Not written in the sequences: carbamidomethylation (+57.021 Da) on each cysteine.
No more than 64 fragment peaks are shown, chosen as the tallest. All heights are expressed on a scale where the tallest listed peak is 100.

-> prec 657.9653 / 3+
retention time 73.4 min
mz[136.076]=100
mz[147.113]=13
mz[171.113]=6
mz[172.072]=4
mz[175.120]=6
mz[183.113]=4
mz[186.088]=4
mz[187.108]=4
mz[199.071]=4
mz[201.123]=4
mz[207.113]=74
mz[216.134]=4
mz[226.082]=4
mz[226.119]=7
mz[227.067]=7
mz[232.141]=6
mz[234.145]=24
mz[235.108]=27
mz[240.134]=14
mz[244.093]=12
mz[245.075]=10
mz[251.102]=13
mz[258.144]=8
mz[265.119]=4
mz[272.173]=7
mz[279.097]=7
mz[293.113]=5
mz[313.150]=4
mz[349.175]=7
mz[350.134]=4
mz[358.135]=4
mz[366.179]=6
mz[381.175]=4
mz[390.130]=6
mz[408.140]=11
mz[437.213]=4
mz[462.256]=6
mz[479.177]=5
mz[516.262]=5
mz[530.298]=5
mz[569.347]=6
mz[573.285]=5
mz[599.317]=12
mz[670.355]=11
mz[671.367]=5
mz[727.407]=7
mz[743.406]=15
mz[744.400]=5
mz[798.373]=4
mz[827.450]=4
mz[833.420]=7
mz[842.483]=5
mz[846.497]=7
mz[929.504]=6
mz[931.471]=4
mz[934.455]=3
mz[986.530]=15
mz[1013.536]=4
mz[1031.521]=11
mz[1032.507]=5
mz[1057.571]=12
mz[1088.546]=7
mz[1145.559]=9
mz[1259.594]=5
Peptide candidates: {"AYEDYANGGPTYAHLDSK": 0.99}
Modified residues: none | Theoretical neutral mass: 1970.8646 Da | Mass error: +4.8 ppm | Intensity explained: 68% | Bond coverage: 14 of 17 | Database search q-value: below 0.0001 | Protein: Heat shock protein 110 (hsp-110, Q05036) | Taxon: Caenorhabditis elegans | Measured neutral mass: 1970.874 Da | Order not fixed by the main ion series: A1-Y2, E3-D4, Y5-A6
Identified fragments:
m/z 136.08: imm. Y
m/z 147.11: y_1
m/z 172.07: int NG
m/z 186.09: int AN
m/z 207.11: a_2
m/z 216.13: y_2-H2O
m/z 227.07: int ED-H2O
m/z 234.15: y_2
m/z 235.11: b_2
m/z 245.08: int ED
m/z 251.10: int DY-CO
m/z 265.12: int TY
m/z 279.10: int DY
m/z 293.11: int YE
m/z 313.15: int GGPT
m/z 349.18: y_3
m/z 350.13: int DYA
m/z 366.18: int HLD
m/z 390.13: int YED-H2O
m/z 408.14: int YED
m/z 437.21: int AHLD
m/z 462.26: y_4
m/z 479.18: b_4
m/z 516.26: y_9²⁺
m/z 573.29: y_11²⁺
m/z 599.32: y_5
m/z 670.36: y_6
m/z 833.42: y_7
m/z 934.46: y_8
m/z 1031.52: y_9
m/z 1088.55: y_10
m/z 1145.56: y_11
m/z 1259.59: y_12

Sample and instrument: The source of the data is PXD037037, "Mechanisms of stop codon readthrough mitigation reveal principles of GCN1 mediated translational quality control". The study covers Caenorhabditis elegans and Homo sapiens. Digestion was done with trypsin. Data were collected with HCD fragmentation on Q Exactive HF.